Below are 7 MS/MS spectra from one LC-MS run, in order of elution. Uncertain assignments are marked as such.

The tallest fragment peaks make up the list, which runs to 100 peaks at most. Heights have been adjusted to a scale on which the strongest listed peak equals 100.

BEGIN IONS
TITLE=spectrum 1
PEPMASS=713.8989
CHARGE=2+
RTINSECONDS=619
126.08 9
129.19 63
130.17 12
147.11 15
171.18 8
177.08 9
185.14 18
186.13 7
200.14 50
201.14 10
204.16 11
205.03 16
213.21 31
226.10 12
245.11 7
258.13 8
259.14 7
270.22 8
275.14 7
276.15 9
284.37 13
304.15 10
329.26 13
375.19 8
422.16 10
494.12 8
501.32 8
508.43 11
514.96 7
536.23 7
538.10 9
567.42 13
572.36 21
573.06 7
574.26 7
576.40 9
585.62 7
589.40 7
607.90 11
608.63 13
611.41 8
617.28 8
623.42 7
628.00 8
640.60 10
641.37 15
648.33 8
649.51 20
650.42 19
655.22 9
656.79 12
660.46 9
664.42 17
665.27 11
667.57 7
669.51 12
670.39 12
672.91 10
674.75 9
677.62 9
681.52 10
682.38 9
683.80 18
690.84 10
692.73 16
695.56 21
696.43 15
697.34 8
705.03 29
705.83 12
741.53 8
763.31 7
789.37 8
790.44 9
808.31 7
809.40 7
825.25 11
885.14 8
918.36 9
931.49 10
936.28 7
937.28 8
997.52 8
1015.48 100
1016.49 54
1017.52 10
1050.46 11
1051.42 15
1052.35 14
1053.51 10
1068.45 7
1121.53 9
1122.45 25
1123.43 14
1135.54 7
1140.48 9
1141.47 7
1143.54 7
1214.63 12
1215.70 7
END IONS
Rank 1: VLAKPQNTAEVQ[Deamidated]K
Certainty: probable
Next best: VLAKPQ[Deamidated]NTAEVQK (unlikely)
Fragment assignments, taking the likeliest candidate:
mz,ion
1015.48,y9+
129.19,y1-H2O+
1016.49,y9+ M+1
213.21,b2+
705.03,prec-H2O++
572.36,y10++
185.14,a2+
664.42,y12++
147.11,y1+
284.37,b3+
1214.63,y11+
607.90,y11++
508.43,y9++
918.36,y8+
790.44,y7+
276.15,y2+
997.52,y9-H2O+
375.19,y3+
258.13,y2-H2O+
1143.54,y10+
1215.70,y11+ M+1

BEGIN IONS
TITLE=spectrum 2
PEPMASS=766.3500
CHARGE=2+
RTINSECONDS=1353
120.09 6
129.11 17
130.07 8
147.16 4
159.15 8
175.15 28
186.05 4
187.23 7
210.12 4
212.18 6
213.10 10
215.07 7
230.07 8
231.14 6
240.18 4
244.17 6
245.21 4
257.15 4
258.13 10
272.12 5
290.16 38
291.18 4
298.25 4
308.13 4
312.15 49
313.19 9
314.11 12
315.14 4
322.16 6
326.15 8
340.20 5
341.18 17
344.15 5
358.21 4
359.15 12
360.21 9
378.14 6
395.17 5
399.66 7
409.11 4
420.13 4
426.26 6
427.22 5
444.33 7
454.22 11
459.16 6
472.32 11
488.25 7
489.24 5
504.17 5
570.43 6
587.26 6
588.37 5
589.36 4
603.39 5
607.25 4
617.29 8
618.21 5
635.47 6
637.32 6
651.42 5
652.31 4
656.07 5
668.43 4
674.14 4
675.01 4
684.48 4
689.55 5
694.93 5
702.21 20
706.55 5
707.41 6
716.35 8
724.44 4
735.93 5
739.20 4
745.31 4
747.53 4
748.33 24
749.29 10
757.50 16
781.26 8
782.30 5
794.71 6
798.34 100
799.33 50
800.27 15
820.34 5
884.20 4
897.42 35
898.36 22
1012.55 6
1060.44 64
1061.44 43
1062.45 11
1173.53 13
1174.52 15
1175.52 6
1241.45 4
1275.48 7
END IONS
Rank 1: GAQ[Deamidated]TLYVPNC[Carbamidomethyl]DHR
Certainty: probable
Fragment assignments:
mz,ion
798.34,y6+
1060.44,y8+
799.33,y6+ M+1
312.15,y2+
1061.44,y8+ M+1
897.42,y7+
175.15,y1+
898.36,y7+ M+1
702.21,y11++
129.11,b2+
341.18,b4-H2O+
757.50,prec-H2O++
1173.53,y9+
359.15,b4+
472.32,b5+
454.22,b5-H2O+
258.13,b3+
781.26,y6-NH3+
230.07,a3+
617.29,b6-H2O+
716.35,b7-H2O+
444.33,a5+
399.66,y6++
587.26,y4+
427.22,y3+
240.18,b3-H2O+

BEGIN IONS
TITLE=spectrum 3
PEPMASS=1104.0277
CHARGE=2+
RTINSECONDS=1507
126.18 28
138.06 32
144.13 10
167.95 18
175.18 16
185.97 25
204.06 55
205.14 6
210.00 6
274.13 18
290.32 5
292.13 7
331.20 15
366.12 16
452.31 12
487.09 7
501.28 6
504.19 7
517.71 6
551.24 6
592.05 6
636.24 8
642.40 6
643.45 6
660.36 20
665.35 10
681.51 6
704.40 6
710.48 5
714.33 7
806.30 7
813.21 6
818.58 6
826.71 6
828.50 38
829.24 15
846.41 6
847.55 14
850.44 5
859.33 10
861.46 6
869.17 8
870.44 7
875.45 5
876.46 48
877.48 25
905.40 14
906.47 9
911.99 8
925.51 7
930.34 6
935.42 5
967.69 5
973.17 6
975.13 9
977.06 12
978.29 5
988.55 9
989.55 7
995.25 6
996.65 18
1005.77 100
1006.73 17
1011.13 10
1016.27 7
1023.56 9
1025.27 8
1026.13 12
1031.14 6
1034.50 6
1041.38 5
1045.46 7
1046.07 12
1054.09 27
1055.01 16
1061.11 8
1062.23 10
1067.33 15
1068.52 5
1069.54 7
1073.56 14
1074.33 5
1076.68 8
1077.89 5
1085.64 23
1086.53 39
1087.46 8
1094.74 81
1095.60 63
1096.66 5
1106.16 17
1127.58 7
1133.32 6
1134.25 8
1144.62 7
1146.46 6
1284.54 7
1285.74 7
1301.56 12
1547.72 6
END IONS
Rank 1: VPGPAEGPAEPAAEASDEAERR picked at isotope +1
Certainty: probable
Fragment assignments:
mz,ion
1005.77,y20++
1094.74,prec-H2O++
828.50,y16++
1054.09,y21++
660.36,y5+
996.65,y20-H2O++
175.18,y1+
331.20,y2+
905.40,b10+
1073.56,b12+
977.06,y19++
1301.56,y12+
906.47,b10+ M+1
1144.62,b13+
1284.54,y12-NH3+
551.24,b6+

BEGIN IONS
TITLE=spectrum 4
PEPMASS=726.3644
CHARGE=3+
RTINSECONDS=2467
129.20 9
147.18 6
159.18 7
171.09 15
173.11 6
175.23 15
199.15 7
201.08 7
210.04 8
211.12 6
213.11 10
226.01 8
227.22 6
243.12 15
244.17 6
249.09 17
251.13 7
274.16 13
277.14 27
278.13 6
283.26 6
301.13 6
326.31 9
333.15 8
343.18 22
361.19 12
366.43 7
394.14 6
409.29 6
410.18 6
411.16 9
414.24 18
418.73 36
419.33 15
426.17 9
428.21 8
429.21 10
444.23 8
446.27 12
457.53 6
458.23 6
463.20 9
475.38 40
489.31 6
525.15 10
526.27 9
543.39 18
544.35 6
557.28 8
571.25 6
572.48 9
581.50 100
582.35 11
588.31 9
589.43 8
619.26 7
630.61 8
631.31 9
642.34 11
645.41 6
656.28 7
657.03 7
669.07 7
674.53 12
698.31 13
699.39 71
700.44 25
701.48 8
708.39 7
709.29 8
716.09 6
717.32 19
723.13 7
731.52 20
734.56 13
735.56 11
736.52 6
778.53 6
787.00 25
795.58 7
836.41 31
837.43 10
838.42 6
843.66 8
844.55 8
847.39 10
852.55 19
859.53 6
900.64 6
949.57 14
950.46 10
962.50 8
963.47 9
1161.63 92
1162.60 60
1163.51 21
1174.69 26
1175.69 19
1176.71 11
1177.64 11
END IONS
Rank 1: LGCSLNQNSVPDIHGVEAPAR
Certainty: confident
Fragment assignments:
mz,ion
581.50,y11++
1161.63,y11+
699.39,y7+
1162.60,y11+ M+1
475.38,y9++
418.73,y8++
836.41,y8+
700.44,y7+ M+1
343.18,y3+
852.55,y16++
414.24,y4+
543.39,y5+
171.09,b2+
175.23,y1+
949.57,y9+
274.16,b3+
698.31,b7-H2O+
674.53,y13++
361.19,b4+
446.27,a5+
642.34,y6+
950.46,y9+ M+1
837.43,y8+ M+1
572.48,y11-H2O++
631.31,y12++
588.31,b6+
333.15,a4+
557.28,b11++
795.58,y15++
544.35,y5+ M+1
571.25,b6-NH3+

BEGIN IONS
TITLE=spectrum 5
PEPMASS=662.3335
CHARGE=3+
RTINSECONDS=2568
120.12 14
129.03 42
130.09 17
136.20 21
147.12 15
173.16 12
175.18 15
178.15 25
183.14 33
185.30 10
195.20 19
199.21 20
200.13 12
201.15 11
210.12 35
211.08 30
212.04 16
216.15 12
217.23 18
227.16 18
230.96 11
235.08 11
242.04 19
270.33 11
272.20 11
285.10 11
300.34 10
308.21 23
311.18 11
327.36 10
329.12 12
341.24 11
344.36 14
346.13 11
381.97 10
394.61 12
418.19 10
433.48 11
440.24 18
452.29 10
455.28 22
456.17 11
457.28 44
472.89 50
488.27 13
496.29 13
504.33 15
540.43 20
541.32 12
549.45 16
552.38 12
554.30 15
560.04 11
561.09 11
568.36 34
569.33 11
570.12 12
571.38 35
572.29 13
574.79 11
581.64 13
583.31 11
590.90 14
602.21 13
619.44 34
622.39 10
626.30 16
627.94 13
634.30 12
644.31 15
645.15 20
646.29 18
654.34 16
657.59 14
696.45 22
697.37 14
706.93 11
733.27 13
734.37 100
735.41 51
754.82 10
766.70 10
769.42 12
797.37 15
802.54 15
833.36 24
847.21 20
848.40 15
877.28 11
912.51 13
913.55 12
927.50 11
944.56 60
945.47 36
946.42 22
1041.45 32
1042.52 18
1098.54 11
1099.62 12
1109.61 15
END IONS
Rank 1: GHLFLQTDQ[Deamidated]PIYNPGQR
Certainty: likely
Next best: GHLFLQ[Deamidated]TDQPIYNPGQR (unlikely); GHLFLQTDQPIYN[Deamidated]PGQR (unlikely)
Fragment assignments, taking the likeliest candidate:
mz,ion
734.37,y6+
944.56,y8+
735.41,y6+ M+1
472.89,y8++
457.28,y4+
945.47,y8+ M+1
571.38,y5+
568.36,b5+
1041.45,b9+
308.21,b3+
696.45,b6+
455.28,b4+
136.20,Imm-Y
195.20,b2+
440.24,y4-NH3+
1042.52,b9+ M+1
626.30,b11++
797.37,b7+
554.30,y5-NH3+
175.18,y1+
120.12,Imm-F
912.51,b8+
572.29,y5+ M+1
569.33,b5+ M+1

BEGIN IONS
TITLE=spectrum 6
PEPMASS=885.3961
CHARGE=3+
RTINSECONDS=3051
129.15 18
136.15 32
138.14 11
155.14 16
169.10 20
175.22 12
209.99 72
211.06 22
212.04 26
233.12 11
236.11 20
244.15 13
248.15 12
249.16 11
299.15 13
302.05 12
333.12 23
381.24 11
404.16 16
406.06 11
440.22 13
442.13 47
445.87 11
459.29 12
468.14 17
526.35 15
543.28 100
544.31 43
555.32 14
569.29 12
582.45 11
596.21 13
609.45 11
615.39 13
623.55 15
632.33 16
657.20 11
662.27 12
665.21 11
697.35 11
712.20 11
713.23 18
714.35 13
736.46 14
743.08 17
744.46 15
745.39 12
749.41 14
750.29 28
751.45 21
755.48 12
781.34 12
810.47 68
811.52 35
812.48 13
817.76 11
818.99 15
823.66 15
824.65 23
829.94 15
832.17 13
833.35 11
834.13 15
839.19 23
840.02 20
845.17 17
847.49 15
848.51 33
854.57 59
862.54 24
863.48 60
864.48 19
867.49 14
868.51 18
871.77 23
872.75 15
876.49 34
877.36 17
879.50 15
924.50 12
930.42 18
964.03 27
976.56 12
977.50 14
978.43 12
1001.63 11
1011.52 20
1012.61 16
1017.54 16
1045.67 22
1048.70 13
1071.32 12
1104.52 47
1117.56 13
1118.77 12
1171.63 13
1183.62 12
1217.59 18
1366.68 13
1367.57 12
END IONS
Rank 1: WSGQTAIC[Carbamidomethyl]DN[Deamidated]GAGYC[Carbamidomethyl]SNPGIPIGTR picked at isotope +1
Certainty: possible
Next best: WSGQ[Deamidated]TAIC[Carbamidomethyl]DNGAGYC[Carbamidomethyl]SNPGIPIGTR picked at isotope +1 (unlikely); WSGQ[Deamidated]TAIC[Carbamidomethyl]DN[Deamidated]GAGYC[Carbamidomethyl]SNPGIPIGTR (unlikely)
Fragment assignments, taking the likeliest candidate:
mz,ion
543.28,y5+
810.47,y8+
442.13,b4-NH3+
1104.52,b21++
544.31,y5+ M+1
811.52,y8+ M+1
136.15,Imm-Y
333.12,y3+
1011.52,y10+
713.23,y7+
1012.61,y10+ M+1
744.46,b7+
1171.63,y11+
175.22,y1+
924.50,y9+
459.29,b4+
817.76,y16++

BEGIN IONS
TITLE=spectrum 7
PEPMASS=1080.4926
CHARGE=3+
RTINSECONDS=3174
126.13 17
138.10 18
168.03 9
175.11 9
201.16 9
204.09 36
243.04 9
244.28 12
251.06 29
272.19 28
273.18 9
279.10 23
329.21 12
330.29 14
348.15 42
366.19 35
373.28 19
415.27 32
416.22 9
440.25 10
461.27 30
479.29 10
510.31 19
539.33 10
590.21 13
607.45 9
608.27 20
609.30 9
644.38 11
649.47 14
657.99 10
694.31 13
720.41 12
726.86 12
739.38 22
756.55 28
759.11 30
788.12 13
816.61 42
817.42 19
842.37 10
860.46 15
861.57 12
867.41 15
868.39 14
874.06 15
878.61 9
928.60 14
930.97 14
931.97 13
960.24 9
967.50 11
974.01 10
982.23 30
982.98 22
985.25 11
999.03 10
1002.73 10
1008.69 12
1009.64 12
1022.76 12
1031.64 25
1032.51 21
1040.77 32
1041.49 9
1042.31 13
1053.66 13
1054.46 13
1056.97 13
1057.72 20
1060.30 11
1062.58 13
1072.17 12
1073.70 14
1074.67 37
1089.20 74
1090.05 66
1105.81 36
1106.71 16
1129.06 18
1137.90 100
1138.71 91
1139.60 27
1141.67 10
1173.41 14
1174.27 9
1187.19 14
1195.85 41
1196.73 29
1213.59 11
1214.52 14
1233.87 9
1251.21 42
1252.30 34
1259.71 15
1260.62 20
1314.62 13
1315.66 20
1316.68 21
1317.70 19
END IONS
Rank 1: DYSLQIQN[Deamidated]VDVTDDGPYTC[Carbamidomethyl]SVQTQHTPR picked at isotope +1
Certainty: likely
Next best: DYSLQIQ[Deamidated]NVDVTDDGPYTC[Carbamidomethyl]SVQTQHTPR picked at isotope +1 (unlikely)
Fragment assignments, taking the likeliest candidate:
mz,ion
1089.20,y19++
348.15,b3-H2O+
816.61,y14++
1195.85,y21++
366.19,b3+
461.27,b4-H2O+
982.23,y17++
251.06,a2+
272.19,y2+
1031.64,y18++
279.10,b2+
739.38,y6+
1316.68,y23++
373.28,y3+
510.31,y4+
867.41,y7+
874.06,y15++
590.21,b5-NH3+
1314.62,y11+
1053.66,y9+
1062.58,b9+
788.12,y13++
720.41,b6+
1213.59,y10+
657.99,y11++
479.29,b4+
175.11,y1+
607.45,b5+ or y10++

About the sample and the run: Origin (species): Homo sapiens. Recorded for this sample: material: cerebrospinal fluid. Proteolysis was carried out with trypsin. Note that the data were acquired on Orbitrap Fusion Lumos with HCD fragmentation. Fragments were measured at unit resolution, so match them within 0.5 m/z.